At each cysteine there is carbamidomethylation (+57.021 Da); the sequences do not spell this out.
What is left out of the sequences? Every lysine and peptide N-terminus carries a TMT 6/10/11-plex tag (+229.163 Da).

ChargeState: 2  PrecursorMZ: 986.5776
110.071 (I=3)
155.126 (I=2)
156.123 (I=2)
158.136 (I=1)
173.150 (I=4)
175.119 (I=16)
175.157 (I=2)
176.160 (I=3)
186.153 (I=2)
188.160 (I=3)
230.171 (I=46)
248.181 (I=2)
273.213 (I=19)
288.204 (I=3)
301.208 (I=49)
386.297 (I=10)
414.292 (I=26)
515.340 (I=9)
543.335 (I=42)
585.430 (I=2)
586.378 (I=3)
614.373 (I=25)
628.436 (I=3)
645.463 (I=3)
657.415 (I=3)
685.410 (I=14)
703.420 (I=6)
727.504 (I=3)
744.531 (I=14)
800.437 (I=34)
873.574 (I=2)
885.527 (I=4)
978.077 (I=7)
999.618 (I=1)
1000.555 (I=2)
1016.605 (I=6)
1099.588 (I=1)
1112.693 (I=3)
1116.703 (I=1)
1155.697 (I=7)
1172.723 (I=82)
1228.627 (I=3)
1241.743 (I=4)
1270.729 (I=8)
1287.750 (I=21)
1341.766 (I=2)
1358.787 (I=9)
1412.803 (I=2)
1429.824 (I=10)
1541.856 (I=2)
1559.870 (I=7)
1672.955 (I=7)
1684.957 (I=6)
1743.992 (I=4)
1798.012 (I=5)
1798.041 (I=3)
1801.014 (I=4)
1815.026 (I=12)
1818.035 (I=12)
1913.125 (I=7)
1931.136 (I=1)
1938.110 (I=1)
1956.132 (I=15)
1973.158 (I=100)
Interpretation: ALEAAN[+0.9840]GELEVKIR
Confidence: firm, 99%
Modifications: deamidation on N6; Elemental formula: C81[13C]8H152N20[15N]2O27; Calculated monoisotopic mass: 1971.1406 Da; Precursor error: +0.0 ppm; Share of listed intensity explained: 67%; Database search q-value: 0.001; Protein match: Keratin, type I cytoskeletal 19 (KRT19, P08727); Residues: 100-113; Protein's organism: Homo sapiens
Explained peaks:
110.071 (I=3) (n/a)
155.126 (I=2) (n/a)
156.123 (I=2) (n/a)
158.136 (I=1) (n/a)
173.150 (I=4) (n/a)
175.119 (I=16) (y1)
175.157 (I=2) (n/a)
176.160 (I=3) (n/a)
186.153 (I=2) (n/a)
188.160 (I=3) (n/a)
230.171 (I=46) (whole tag)
248.181 (I=2) (n/a)
273.213 (I=19) (a1)
288.204 (I=3) (y2)
301.208 (I=49) (b1)
386.297 (I=10) (a2)
414.292 (I=26) (b2)
515.340 (I=9) (a3)
543.335 (I=42) (b3)
585.430 (I=2) (n/a)
586.378 (I=3) (a4)
614.373 (I=25) (b4)
628.436 (I=3) (y3-NH3)
645.463 (I=3) (y3)
657.415 (I=3) (a5)
685.410 (I=14) (b5)
703.420 (I=6) (n/a)
727.504 (I=3) (y4-NH3)
744.531 (I=14) (y4)
800.437 (I=34) (b6)
873.574 (I=2) (y5)
885.527 (I=4) (n/a)
978.077 (I=7) (n/a)
999.618 (I=1) (n/a)
1000.555 (I=2) (n/a)
1016.605 (I=6) (n/a)
1099.588 (I=1) (b9)
1112.693 (I=3) (n/a)
1116.703 (I=1) (n/a)
1155.697 (I=7) (y8-NH3)
1172.723 (I=82) (y8)
1228.627 (I=3) (b10)
1241.743 (I=4) (n/a)
1270.729 (I=8) (y9-NH3)
1287.750 (I=21) (y9)
1341.766 (I=2) (y10-NH3)
1358.787 (I=9) (y10)
1412.803 (I=2) (y11-NH3)
1429.824 (I=10) (y11)
1541.856 (I=2) (n/a)
1559.870 (I=7) (n/a)
1672.955 (I=7) (n/a)
1684.957 (I=6) (b12)
1743.992 (I=4) (n/a)
1798.012 (I=5) (n/a)
1798.041 (I=3) (b13)
1801.014 (I=4) (n/a)
1815.026 (I=12) (n/a)
1818.035 (I=12) (n/a)
1913.125 (I=7) (n/a)
1931.136 (I=1) (n/a)
1938.110 (I=1) (n/a)
1956.132 (I=15) (n/a)
1973.158 (I=100) (n/a)

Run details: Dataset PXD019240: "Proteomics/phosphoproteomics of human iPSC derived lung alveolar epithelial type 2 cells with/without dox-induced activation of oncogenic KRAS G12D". Organism(s): Homo sapiens. The sample: strain: iPSC line with NKX2-1 GFP and SFTPC tdTomato reporters; material: iPSC-derived alveolar epithelial type 2 cells; genotype: doxycycline-inducible KRAS G12D in AAVS1; extract: whole proteome; tmt mix: doxycycline vs vehicle. The digesting enzyme was trypsin. The measurements were made on Q Exactive HF-X. Note that fragments of known charge are reported as if singly charged.